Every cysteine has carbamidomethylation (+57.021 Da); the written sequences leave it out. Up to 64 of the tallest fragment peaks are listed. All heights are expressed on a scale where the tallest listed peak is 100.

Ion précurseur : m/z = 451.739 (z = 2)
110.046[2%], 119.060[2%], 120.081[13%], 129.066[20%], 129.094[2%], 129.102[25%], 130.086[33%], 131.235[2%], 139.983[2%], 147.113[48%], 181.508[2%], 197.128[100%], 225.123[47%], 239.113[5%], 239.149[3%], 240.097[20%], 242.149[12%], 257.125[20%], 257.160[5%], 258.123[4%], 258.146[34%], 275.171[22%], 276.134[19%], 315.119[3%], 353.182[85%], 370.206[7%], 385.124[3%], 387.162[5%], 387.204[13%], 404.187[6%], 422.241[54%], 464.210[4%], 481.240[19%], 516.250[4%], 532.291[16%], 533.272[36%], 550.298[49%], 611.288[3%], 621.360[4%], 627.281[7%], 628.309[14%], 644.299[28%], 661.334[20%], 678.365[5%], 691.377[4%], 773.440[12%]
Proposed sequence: (-17.03)-QLQQFQK
Match confidence: secure
Formula: C41H63N11O12 | Calculated monoisotopic mass: 901.4658 Da | Share of listed intensity explained: 81% | Backbone bonds with an ion: 5 of 6 | From protein: Interferon beta (IFNB1, P01574) | Residues: 67-73 | Protein's organism: Homo sapiens | Precursor neutral mass: 901.463 Da
Peaks accounted for: Imm-F = 120.081, y1-H2O = 129.102, y1-NH3 = 130.086, y1 = 147.113, a2 = 197.128, b2 = 225.123, int LQ = 242.149, int QQ = 257.125, y2-H2O = 257.160, y2-NH3 = 258.146, y2 = 275.171, int QF = 276.134, b3 = 353.182, int LQQ = 370.206, y3 = 422.241, b4-NH3 = 464.210, b4 = 481.240, y4-H2O = 532.291, y4-NH3 = 533.272, y4 = 550.298, b5-NH3 = 611.288, b5 = 628.309, y5-NH3 = 661.334

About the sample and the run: Sampled organism(s): Homo sapiens. Protease used: trypsin. The method of fragmentation was HCD.